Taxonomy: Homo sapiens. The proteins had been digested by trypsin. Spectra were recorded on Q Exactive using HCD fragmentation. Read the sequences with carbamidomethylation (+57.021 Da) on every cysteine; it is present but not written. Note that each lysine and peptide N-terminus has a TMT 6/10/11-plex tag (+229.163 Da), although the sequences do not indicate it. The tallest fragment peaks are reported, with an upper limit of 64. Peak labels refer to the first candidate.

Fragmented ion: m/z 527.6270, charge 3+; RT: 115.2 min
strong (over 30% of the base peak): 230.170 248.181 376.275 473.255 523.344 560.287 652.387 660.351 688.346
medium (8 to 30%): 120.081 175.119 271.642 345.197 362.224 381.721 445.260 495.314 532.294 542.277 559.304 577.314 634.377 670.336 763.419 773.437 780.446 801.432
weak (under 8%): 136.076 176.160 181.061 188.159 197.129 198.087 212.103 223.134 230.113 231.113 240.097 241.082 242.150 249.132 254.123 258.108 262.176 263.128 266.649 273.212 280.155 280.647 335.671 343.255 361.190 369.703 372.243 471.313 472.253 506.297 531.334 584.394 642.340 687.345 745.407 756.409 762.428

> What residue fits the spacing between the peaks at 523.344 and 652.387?
The peaks are 129.043 apart, matching glutamate (E) with residue mass 129.043.

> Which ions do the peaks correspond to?
376.28 y1 +K | 523.34 y2 +F | 262.18 y2²⁺ | 652.39 y3 +E | 780.45 y4 +Q | 345.20 b1 +D | 473.26 b2 +Q | 560.29 b3 +S | 688.35 b4 +Q | 801.43 b5 +I | 634.38 y3-H2O | 762.43 y4-H2O | 763.42 y4-NH3 | 381.72 y4-H2O²⁺ | 542.28 b3-H2O | 670.34 b4-H2O | 445.26 a2 | 532.29 a3 | 660.35 a4 | 773.44 a5 | 230.11 internal QE-CO | 240.10 internal QE-H2O | 242.15 internal QI | 258.11 internal QE | 120.08 imm(F) | 230.17 cleaved tag

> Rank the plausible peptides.
DQSQIQEFK
Confidence: confident, 99%
Not ruled out: nothing close

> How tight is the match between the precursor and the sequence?
The error is -1.3 ppm relative to the theoretical m/z of 527.6277.